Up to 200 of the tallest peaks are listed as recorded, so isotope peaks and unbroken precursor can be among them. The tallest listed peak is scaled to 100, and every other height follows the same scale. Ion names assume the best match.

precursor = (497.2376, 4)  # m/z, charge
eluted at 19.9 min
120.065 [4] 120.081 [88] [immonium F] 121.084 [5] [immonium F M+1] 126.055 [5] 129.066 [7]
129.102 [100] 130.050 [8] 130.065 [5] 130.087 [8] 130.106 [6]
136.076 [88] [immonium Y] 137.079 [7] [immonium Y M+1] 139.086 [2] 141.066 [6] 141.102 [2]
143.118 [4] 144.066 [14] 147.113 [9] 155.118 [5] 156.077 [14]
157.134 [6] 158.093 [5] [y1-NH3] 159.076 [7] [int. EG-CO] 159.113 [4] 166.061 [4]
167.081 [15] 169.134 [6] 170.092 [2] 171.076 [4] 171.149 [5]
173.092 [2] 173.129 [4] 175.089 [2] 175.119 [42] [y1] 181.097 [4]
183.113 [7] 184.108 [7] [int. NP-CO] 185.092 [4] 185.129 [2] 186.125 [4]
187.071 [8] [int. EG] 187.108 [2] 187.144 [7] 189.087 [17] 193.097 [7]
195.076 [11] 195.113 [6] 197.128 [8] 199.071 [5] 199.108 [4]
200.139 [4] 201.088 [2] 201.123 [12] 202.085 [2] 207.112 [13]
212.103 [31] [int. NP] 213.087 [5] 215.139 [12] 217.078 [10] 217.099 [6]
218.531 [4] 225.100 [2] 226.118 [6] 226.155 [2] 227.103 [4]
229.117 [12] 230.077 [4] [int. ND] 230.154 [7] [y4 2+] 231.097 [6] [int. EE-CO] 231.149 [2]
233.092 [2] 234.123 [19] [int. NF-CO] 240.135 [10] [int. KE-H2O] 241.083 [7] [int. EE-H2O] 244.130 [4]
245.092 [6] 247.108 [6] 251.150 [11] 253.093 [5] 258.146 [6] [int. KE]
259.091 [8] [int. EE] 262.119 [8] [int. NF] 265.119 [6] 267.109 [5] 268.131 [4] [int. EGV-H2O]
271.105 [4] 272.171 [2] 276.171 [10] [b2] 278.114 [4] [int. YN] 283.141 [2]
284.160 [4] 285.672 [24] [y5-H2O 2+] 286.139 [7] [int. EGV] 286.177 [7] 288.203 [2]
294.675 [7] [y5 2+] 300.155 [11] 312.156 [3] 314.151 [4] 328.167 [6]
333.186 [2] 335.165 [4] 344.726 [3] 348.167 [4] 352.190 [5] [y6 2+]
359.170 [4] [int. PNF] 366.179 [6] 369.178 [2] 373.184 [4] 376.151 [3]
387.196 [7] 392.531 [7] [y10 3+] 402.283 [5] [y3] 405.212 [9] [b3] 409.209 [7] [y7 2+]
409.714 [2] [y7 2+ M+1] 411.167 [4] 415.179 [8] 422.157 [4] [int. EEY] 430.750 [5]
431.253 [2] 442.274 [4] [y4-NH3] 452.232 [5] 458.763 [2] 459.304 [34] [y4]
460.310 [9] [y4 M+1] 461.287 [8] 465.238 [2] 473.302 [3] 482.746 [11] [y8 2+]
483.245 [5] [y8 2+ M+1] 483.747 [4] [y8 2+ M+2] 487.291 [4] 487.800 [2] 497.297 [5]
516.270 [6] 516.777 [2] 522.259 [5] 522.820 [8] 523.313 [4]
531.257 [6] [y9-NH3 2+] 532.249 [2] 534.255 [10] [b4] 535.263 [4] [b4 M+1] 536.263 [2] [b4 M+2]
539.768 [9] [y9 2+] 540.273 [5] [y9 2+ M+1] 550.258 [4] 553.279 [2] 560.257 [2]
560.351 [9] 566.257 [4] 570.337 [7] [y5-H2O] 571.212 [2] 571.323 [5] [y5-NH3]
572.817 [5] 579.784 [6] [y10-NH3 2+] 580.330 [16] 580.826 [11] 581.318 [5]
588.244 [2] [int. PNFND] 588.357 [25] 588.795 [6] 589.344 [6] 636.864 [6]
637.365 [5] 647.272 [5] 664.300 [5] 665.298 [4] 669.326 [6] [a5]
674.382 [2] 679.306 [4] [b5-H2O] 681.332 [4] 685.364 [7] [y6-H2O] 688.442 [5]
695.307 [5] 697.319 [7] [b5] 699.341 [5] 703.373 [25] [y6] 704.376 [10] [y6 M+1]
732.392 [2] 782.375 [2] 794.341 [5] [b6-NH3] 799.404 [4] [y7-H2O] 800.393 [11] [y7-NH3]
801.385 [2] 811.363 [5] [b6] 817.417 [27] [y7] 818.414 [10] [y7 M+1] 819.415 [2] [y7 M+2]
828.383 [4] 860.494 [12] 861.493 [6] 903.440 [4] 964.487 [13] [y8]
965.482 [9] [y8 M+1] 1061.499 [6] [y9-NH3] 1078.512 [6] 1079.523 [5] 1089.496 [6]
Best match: FKEEYNPNFNDEGVKR
Est. probability: 98%
Modifications: none; Molecular formula: C88H128N24O29; Theoretical neutral mass: 1984.9279 Da; Matched intensity: 47%; Cleavages seen: 13 of 15; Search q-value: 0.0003; Observed mass: 1984.921 Da; Stretches of unproven order: F1-K2, V14-K15

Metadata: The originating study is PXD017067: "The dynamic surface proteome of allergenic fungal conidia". Protein cleavage by trypsin. Recorded on Q Exactive.